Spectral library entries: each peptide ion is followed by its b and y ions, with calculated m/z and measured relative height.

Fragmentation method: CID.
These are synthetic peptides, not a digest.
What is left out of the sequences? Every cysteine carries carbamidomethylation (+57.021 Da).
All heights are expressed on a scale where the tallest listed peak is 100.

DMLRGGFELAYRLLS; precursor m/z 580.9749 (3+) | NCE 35
219.134 / 3% (y2+)
332.218 / 1% (y3+)
361.713 / 3% (y6++)
418.255 / 6% (y7++)
453.711 / 12% (b8++)
488.319 / 8% (y4+)
510.253 / 46% (b9++)
545.771 / 51% (b10++)
627.303 / 4% (b11++)
651.382 / 43% (y5+)
705.353 / 24% (b12++)
722.420 / 24% (y6+)
747.925 / 3% (y13++)
761.895 / 100% (b13++)
777.371 / 3% (b7+)
818.437 / 76% (b14++)
835.504 / 4% (y7+)
906.414 / 14% (b8+)
1019.498 / 3% (b9+)
1090.535 / 1% (b10+)

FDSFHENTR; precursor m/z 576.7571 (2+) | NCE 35
175.119 / 1% (y1+)
263.103 / 10% (b2+)
276.167 / 4% (y2+)
328.659 / 34% (y5++)
350.135 / 11% (b3+)
390.210 / 17% (y3+)
402.193 / 12% (y6++)
445.709 / 100% (y7++)
489.701 / 1% (b8++)
497.203 / 2% (b4+)
503.223 / 25% (y8++)
519.252 / 43% (y4+)
634.262 / 14% (b5+)
656.311 / 58% (y5+)
763.305 / 10% (b6+)
803.379 / 12% (y6+)
877.348 / 3% (b7+)
890.411 / 18% (y7+)
978.395 / 3% (b8+)
1005.438 / 2% (y8+)

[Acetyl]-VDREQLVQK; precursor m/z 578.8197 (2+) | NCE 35
257.113 / 18% (b2+)
271.632 / 2% (b4++)
275.171 / 10% (y2+)
374.240 / 7% (y3+)
392.203 / 4% (b6++)
413.214 / 2% (b3+)
441.738 / 4% (b7++)
450.767 / 28% (y7++)
487.324 / 5% (y4+)
505.767 / 1% (b8++)
508.280 / 29% (y8++)
542.257 / 10% (b4+)
615.382 / 4% (y5+)
670.315 / 20% (b5+)
744.425 / 2% (y6+)
783.400 / 39% (b6+)
882.468 / 100% (b7+)
900.526 / 1% (y7+)
1010.527 / 39% (b8+)
1015.553 / 1% (y8+)

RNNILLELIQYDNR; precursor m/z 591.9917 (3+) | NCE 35
175.119 / 2% (y1+)
249.643 / 3% (b4++)
271.151 / 2% (b2+)
284.130 / 11% (y4++)
289.162 / 13% (y2+)
348.159 / 16% (y5++)
362.727 / 5% (b6++)
385.194 / 2% (b3+)
404.189 / 39% (y3+)
404.701 / 19% (y6++)
427.248 / 21% (b7++)
461.243 / 25% (y7++)
483.790 / 69% (b8++)
498.278 / 7% (b4+)
525.764 / 7% (y8++)
540.332 / 77% (b9++)
567.252 / 91% (y4+)
582.306 / 69% (y9++)
604.362 / 27% (b10++)
611.362 / 8% (b5+)
638.848 / 3% (y10++)
685.893 / 61% (b11++)
695.311 / 100% (y5+)
724.446 / 10% (b6+)
743.407 / 23% (b12++)
752.412 / 4% (y12++)
800.428 / 13% (b13++)
808.395 / 32% (y6+)
809.433 / 14% (y13++)
853.489 / 17% (b7+)
921.479 / 8% (y7+)
966.573 / 36% (b8+)
1050.521 / 3% (y8+)
1079.657 / 9% (b9+)

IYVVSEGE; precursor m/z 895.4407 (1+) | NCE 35
277.155 / 8% (b2+)
334.124 / 2% (y3+)
376.223 / 27% (b3+)
421.157 / 14% (y4+)
475.292 / 53% (b4+)
520.225 / 37% (y5+)
562.324 / 13% (b5+)
619.293 / 31% (y6+)
691.366 / 100% (b6+)
748.388 / 48% (b7+)
782.357 / 2% (y7+)

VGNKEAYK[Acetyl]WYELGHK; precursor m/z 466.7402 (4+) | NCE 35
227.642 / 1% (y4++)
341.193 / 3% (y3+)
368.194 / 1% (y8+++)
373.695 / 2% (y6++)
422.549 / 3% (y9+++)
446.228 / 1% (y10+++)
454.277 / 5% (y4+)
531.940 / 2% (y12+++)
551.788 / 7% (y8++)
559.785 / 2% (b9++)
569.954 / 20% (y13+++)
583.320 / 13% (y5+)
588.962 / 100% (y14+++)
599.315 / 1% (b6+)
633.319 / 3% (y9++)
641.317 / 2% (b10++)
668.838 / 2% (y10++)
705.838 / 3% (b11++)
733.359 / 2% (y11++)
746.383 / 2% (y6+)
932.484 / 2% (b8+)

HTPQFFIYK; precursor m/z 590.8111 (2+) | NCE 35
239.114 / 37% (b2+)
310.176 / 7% (y2+)
423.260 / 2% (y3+)
471.758 / 2% (y7++)
522.282 / 8% (y8++)
570.329 / 2% (y4+)
717.397 / 1% (y5+)
758.362 / 2% (b6+)
871.446 / 6% (b7+)
942.508 / 100% (y7+)
1034.509 / 4% (b8+)
1043.556 / 11% (y8+)

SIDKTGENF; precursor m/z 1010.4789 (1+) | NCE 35
316.150 / 3% (b3+)
409.172 / 2% (y3+)
444.245 / 19% (b4+)
466.193 / 1% (y4+)
545.293 / 47% (b5+)
567.241 / 15% (y5+)
602.314 / 11% (b6+)
695.336 / 59% (y6+)
731.357 / 83% (b7+)
810.363 / 100% (y7+)
845.400 / 76% (b8+)
923.447 / 3% (y8+)

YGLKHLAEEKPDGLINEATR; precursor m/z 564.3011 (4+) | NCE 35
175.119 / 2% (y1+)
221.092 / 1% (b2+)
276.167 / 5% (y2+)
295.648 / 7% (y5++)
347.204 / 20% (y3+)
352.190 / 4% (y6++)
356.711 / 5% (b6++)
392.229 / 8% (b7++)
456.751 / 3% (b8++)
461.242 / 4% (b12+++)
462.271 / 6% (b4+)
476.246 / 20% (y4+)
480.249 / 1% (b13+++)
517.944 / 20% (b14+++)
521.272 / 3% (b9++)
543.283 / 2% (y10++)
552.625 / 3% (y15+++)
555.638 / 21% (b15+++)
585.319 / 2% (b10++)
590.289 / 56% (y5+)
593.653 / 16% (b16+++)
598.311 / 2% (y16+++)
599.330 / 4% (b5+)
607.330 / 1% (y11++)
636.667 / 16% (b17+++)
641.009 / 2% (y17+++)
660.346 / 2% (b18+++)
671.852 / 2% (y12++)
678.704 / 6% (y18+++)
691.359 / 5% (b12++)
703.373 / 8% (y6+)
712.414 / 3% (b6+)
719.870 / 4% (b13++)
736.373 / 11% (y13++)
771.892 / 10% (y14++)
776.412 / 100% (b14++)
783.451 / 2% (b7+)
816.457 / 1% (y7+)
832.954 / 36% (b15++)
873.479 / 2% (y8+)
889.975 / 5% (b16++)
912.494 / 1% (b8+)
954.497 / 1% (b17++)
1041.536 / 2% (b9+)